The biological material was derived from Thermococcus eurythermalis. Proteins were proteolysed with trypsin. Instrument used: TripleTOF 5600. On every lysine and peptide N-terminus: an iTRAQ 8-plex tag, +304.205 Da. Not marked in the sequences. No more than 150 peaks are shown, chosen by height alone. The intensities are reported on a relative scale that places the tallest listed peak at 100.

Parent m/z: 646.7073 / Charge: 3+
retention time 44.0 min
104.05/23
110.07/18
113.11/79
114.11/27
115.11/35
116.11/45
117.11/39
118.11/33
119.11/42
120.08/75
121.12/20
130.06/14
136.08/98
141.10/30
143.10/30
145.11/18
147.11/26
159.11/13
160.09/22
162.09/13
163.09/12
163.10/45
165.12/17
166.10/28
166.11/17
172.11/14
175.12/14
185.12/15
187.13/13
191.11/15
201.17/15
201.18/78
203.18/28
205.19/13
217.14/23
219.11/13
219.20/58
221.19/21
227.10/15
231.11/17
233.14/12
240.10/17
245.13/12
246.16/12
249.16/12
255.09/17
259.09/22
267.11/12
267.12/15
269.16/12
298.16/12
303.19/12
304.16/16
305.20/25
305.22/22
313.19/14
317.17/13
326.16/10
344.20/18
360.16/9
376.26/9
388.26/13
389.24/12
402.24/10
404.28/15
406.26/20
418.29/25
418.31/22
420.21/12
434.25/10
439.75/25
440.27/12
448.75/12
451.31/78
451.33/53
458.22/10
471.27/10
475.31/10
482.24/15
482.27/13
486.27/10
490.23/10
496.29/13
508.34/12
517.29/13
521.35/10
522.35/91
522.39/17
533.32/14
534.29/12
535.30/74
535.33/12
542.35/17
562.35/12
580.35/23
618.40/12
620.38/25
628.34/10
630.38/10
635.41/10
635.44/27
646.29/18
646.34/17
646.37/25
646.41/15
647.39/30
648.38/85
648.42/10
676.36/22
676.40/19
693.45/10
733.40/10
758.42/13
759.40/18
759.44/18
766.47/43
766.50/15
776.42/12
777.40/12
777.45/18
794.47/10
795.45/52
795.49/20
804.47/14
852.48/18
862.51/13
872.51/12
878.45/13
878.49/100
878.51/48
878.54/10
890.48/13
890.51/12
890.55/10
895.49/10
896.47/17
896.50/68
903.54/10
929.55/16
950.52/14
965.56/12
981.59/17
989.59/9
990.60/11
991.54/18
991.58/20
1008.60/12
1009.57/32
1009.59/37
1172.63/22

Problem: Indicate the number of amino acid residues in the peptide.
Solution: Number of residues: 11.

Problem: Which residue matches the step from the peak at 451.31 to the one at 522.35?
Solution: Subtraction gives 71.04, which matches the residue mass of alanine (A) (71.04).

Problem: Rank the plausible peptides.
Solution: TEIFTLYMIAK
ID confidence: 0.99

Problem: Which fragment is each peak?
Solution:
mz,ion
104.05,imm M
113.11,tag reporter
114.11,tag reporter
115.11,tag reporter
116.11,tag reporter
117.11,tag reporter
118.11,tag reporter
119.11,tag reporter
121.12,tag reporter
136.08,imm Y
406.26,b1
451.31,y1
517.29,b2-H2O
522.35,y2
535.30,b2
620.38,a3
630.38,b3-H2O
635.44,y3
648.38,b3
758.42,y10-NH3(2+)
766.47,y4
777.45,b4-H2O
795.45,b4
878.49,b5-H2O
896.50,b5
929.55,y5
981.59,a6
991.58,b6-H2O
1009.59,b6
1172.63,b7